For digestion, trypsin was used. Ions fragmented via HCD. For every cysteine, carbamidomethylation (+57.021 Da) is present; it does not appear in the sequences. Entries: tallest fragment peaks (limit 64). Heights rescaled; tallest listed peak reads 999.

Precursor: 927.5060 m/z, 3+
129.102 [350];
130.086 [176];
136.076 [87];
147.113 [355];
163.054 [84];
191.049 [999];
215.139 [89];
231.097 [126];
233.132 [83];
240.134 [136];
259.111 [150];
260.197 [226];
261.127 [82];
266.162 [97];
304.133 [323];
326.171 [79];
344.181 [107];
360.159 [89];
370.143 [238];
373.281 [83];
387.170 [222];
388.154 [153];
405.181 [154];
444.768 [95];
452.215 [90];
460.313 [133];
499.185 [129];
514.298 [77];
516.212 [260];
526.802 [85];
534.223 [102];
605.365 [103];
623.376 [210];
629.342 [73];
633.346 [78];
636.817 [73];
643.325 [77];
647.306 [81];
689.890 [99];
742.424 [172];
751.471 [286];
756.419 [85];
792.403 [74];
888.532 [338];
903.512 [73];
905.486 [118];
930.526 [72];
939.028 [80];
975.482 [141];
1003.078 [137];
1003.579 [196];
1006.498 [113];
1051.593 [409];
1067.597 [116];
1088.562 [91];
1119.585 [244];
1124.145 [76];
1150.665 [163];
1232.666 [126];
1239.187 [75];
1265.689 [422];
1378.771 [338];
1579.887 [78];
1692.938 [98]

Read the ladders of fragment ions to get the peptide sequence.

Precursor m/z = 927.5060, charge = 3+, neutral mass = 2779.496 Da.

y ladder as read from the C-terminus, with water plus a proton (19.018) as the base:
y1 147.113: +128.095 = K
y2 260.197: +113.084 = L/I
y3 373.281: +113.084 = L/I
y4 460.313: +87.032 = S
y5 623.376: +163.063 = Y
y6 751.471: +128.095 = K
y7 888.532: +137.061 = H
y8 1051.593: +163.061 = Y
y9 1150.665: +99.072 = V
y10 1265.689: +115.024 = D
y11 1378.771: +113.082 = L/I
y(n) 1692.938: +314.167 = a gap (could be K + W, in either order)
Mass difference, last y ion to MH+: 1087.57 = a stretch that the mass alone does not identify

b series, reading in from the N-terminus, initial value a proton (1.007):
b1 191.049: +190.042 = M(+15.99) with the terminal +43.01
b2 304.133: +113.084 = L/I
b3 405.181: +101.048 = T
b4 534.223: +129.042 = E
b5 647.306: +113.083 = L/I
b(n) 975.482: +328.176 = a stretch that the mass alone does not identify
b(n) 1088.562: +113.080 = L/I

Putting the steps together: (+43.01)-M(+15.99)LTEL<328.176>L<314.167>LDVYHKYSLLK. This is not a full sequence. L stands for leucine or isoleucine, which have the same mass.

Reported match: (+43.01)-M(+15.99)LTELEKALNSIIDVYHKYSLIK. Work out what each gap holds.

EKA weighs 328.175, for the gap of 328.176.
NSI weighs 314.159, for the gap of 314.167.
Total: 2779.483 Da calculated, 2779.496 Da from the precursor.

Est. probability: 99%
Annotation: y1-H2O 129.102 | y1-NH3 130.086 | Y immonium 136.076 | y1 147.113 | a1 163.054 | b1 191.049 | int. LT 215.139 | int. TE 231.097 | b2-CH4SO 240.134 | y2 260.197 | int. HK 266.162 | b2 304.133 | int. LTE-H2O 326.171 | int. LTE 344.181 | y3 373.281 | b3-H2O 387.170 | b3 405.181 | y7²⁺ 444.768 | y4 460.313 | b4-H2O 516.212 | b4 534.223 | y5-H2O 605.365 | y5 623.376 | y10²⁺ 633.346 | b11-NH3²⁺ 636.817 | b5 647.306 | y11²⁺ 689.890 | y6 751.471 | y7 888.532 | y15²⁺ 903.512 | y16-NH3²⁺ 930.526 | y16²⁺ 939.028 | b8 975.482 | y17²⁺ 1003.078 | y17²⁺ M+1 1003.579 | y8 1051.593 | y18²⁺ 1067.597 | b9 1088.562 | y19²⁺ 1124.145 | y9 1150.665 | y21²⁺ 1239.187 | y10 1265.689 | y11 1378.771 | y14 1692.938